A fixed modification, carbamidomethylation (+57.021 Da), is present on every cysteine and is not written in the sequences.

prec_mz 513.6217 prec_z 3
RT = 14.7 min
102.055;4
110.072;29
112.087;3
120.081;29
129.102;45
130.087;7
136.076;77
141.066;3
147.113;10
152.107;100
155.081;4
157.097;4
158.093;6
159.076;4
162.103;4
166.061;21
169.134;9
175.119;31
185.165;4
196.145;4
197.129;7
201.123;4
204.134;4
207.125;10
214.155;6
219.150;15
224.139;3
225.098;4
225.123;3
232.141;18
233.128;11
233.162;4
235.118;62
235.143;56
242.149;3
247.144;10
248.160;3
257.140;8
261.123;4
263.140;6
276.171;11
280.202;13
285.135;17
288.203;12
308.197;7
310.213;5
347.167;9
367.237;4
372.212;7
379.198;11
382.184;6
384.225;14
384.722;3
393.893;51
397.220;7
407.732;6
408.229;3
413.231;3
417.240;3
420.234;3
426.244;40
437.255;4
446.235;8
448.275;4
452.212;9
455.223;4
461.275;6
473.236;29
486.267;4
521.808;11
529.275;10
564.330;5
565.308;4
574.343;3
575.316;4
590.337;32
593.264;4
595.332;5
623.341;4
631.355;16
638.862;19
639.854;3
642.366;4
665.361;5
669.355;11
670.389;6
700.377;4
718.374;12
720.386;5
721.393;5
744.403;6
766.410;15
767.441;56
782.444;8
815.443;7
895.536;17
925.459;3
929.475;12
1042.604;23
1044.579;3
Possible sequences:
1. YVPHFKPGK[+68.0262]ELR 99%
Mods: crotonylation on K9
Formula: C74H111N19O17
Precursor mass error: +1.8 ppm
Bond coverage: 8 of 11
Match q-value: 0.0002
Protein match: Integration host factor subunit beta (ihfB, P0A6Y3)
Taxon: Escherichia coli
Observed mass: 1537.843 Da
Ions assigned:
- immonium E, 102.055
- immonium H, 110.072
- immonium R-NH3, 112.087
- immonium F, 120.081
- immonium Y, 136.076
- y_1-NH3+, 158.093
- y_1+, 175.119
- a_2+, 235.143
- b_2+, 263.140
- y_2+, 288.203
- y_6++, 384.225
- y_9+++, 393.893
- internal HFK, 413.231
- y_10+++, 426.244
- y_7++, 448.275
- y_8++, 521.808
- y_9++, 590.337
- y_10++, 638.862
- y_5+, 670.389
- y_6+, 767.441
- y_7+, 895.536
- y_8+, 1042.604

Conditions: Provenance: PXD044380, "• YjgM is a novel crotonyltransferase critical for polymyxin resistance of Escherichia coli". The material is from Escherichia coli. Recorded for this sample: material: whole-cell protein; genotype: wild type; extract: crotonyl-lysine peptide enrichment. The protease used was trypsin. Note that the data were acquired on Q Exactive with HCD fragmentation.